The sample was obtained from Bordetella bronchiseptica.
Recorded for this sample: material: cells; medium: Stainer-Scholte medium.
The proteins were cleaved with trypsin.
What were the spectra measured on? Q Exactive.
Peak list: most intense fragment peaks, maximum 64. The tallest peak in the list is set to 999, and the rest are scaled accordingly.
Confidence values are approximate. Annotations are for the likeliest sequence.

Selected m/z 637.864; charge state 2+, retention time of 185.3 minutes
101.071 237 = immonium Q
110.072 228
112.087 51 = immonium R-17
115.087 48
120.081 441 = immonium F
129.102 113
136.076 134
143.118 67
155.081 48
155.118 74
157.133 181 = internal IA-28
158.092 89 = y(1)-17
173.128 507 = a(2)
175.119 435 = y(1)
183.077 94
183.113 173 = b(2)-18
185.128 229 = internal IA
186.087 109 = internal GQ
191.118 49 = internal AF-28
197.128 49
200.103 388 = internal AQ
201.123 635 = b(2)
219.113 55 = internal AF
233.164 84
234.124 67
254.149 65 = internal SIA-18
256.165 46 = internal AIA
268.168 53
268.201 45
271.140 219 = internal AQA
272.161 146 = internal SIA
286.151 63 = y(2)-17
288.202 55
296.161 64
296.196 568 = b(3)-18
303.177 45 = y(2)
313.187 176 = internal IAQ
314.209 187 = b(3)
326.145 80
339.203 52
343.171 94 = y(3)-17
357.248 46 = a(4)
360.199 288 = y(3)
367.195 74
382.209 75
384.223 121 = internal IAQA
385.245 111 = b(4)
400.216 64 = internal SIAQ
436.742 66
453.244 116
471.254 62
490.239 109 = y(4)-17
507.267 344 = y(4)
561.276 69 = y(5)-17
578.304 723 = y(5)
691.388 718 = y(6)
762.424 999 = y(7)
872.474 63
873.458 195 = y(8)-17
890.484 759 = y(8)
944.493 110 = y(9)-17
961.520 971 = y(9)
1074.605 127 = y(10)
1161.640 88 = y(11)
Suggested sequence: LSIAQAIAFGQR - high
Modified residues: none | Backbone bonds with an ion: 11 of 11 | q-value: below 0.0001 | Organism: Bordetella bronchiseptica | Residues the ladder does not order: none